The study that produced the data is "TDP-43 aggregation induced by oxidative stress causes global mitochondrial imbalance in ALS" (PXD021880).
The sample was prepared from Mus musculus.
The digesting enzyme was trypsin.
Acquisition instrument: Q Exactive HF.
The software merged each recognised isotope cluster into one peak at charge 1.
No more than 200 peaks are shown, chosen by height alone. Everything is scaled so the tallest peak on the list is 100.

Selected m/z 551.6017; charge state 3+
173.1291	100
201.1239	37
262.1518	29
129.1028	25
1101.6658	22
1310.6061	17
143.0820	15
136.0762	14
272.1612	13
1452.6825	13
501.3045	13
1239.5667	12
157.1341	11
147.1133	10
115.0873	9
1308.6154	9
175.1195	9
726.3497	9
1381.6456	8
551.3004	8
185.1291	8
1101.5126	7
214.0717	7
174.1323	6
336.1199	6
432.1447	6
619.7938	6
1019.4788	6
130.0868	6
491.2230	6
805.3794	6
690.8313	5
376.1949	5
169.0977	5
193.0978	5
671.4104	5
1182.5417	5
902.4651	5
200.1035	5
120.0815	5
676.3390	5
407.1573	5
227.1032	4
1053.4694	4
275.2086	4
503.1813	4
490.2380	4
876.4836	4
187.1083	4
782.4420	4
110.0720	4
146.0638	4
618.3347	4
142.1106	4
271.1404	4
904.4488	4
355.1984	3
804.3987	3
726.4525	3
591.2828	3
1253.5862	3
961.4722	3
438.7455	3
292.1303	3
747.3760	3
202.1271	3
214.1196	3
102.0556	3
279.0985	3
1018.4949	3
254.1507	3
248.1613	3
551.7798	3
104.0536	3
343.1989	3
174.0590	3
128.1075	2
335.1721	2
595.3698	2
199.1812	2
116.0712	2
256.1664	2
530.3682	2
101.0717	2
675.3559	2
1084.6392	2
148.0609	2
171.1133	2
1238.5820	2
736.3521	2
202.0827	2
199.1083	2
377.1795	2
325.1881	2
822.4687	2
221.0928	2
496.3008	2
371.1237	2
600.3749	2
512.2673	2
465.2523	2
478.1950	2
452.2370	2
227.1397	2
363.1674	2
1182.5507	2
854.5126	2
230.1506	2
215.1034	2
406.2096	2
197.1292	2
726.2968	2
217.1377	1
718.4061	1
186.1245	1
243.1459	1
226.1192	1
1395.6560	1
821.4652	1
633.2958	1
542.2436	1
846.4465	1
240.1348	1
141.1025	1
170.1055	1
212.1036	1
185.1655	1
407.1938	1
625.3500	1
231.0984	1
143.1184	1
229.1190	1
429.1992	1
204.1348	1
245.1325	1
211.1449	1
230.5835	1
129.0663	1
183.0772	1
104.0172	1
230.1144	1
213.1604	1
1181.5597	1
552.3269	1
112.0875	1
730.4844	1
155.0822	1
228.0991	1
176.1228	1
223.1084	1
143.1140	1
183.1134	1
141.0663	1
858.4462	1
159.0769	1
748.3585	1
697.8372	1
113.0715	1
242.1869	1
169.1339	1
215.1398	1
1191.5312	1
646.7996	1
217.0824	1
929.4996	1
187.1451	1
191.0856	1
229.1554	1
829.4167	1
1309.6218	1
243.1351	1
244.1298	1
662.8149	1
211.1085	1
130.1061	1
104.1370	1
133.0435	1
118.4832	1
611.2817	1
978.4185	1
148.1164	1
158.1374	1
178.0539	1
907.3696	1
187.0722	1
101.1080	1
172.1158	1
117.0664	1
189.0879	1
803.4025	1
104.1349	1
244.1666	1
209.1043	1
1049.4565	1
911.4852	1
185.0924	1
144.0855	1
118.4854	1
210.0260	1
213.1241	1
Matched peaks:
y1: 175.1195
y2: 262.1518
y3: 376.1949
y4: 490.2380
y5: 676.3390
y6: 805.3794
y7: 904.4488
y8: 1019.4788
y9: 1182.5417
y10: 1239.5667
y11: 1310.6061
y12: 1381.6456
y13: 1452.6825
b2: 201.1239
b3: 272.1612
b4: 343.1989
y10-H2O++: 611.2817
y11-H2O++: 646.7996
b2-H2O: 183.1134
b3-H2O: 254.1507
b4-H2O: 325.1881
a2: 173.1291
a3: 244.1666
AG-CO internal: 101.0717
AA-CO internal: 115.0873
AG internal: 129.0663
AA internal: 143.0820
LA-CO internal: 157.1341
LA internal: 185.1291
DV-CO internal: 187.1083
GY-CO internal: 193.0978
AAG internal: 200.1035
NS internal: 202.0827
VE-H2O internal: 211.1085
AAA internal: 214.1196
DV internal: 215.1034
GY internal: 221.0928
VE internal: 229.1190
LAA internal: 256.1664
AAAG internal: 271.1404
YD internal: 279.0985
AGY internal: 292.1303
GYD internal: 336.1199
AAGY internal: 363.1674
AGYD internal: 407.1573
Imm-E: 102.0556
Imm-R-NH3: 112.0875
Imm-Y: 136.0762
AA internal isotope: 144.0855
LA-CO internal isotope: 158.1374
a2 isotope: 174.1323
y1 isotope: 176.1228
b2 isotope: 202.1271
Candidate sequences:
  SLAAAGYDVEK[+58.0055]NNSR (more likely than not, 75%)